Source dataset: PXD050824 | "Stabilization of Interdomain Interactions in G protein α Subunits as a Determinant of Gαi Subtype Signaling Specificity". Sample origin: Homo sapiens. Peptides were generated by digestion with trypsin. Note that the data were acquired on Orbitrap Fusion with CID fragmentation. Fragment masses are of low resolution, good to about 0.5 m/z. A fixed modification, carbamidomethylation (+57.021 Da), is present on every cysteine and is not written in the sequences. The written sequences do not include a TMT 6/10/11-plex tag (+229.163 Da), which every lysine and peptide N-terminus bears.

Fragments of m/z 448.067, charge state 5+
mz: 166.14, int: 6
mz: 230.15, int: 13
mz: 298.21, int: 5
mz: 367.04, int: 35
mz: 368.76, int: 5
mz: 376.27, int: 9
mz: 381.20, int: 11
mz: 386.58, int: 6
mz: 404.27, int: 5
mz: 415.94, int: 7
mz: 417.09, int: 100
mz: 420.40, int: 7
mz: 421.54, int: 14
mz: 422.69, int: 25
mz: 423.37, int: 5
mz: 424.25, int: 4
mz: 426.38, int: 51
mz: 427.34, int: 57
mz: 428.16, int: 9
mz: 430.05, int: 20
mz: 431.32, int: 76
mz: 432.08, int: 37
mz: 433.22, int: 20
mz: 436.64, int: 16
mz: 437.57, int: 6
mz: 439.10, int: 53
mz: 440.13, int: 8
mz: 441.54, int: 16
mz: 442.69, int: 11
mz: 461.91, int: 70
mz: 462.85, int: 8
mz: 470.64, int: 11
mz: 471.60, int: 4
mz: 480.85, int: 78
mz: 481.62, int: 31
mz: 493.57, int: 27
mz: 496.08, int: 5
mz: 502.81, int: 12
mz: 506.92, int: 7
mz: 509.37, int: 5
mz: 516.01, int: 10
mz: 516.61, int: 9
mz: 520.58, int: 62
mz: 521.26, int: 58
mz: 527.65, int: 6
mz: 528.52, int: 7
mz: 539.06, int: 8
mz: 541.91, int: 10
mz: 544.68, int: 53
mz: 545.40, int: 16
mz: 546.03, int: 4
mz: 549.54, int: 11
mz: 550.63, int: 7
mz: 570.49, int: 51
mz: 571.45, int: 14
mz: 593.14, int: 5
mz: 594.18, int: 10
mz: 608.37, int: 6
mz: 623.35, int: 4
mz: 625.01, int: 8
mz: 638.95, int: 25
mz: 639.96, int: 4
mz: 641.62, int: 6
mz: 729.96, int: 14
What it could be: {"GKYDCGHVQKK": "99%"}
PTMs: only the fixed ones
Theoretical neutral mass: 2235.2969 Da
Explained intensity: 34%
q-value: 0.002
Organism: Homo sapiens
Observed mass: 2235.299 Da
Order not fixed by the main ion series: G1-Y3, Q9-K10
Fragment matches: 480.85 -> y4++ | 431.32 -> y3++ | 461.91 -> b4++ | 439.10 -> y7+++ | 570.49 -> b6++ | 426.38 -> b7+++ | 638.95 -> b7++ | 549.54 -> y5++ | 541.91 -> b5++ | 376.27 -> y1+ | 404.27 -> b3++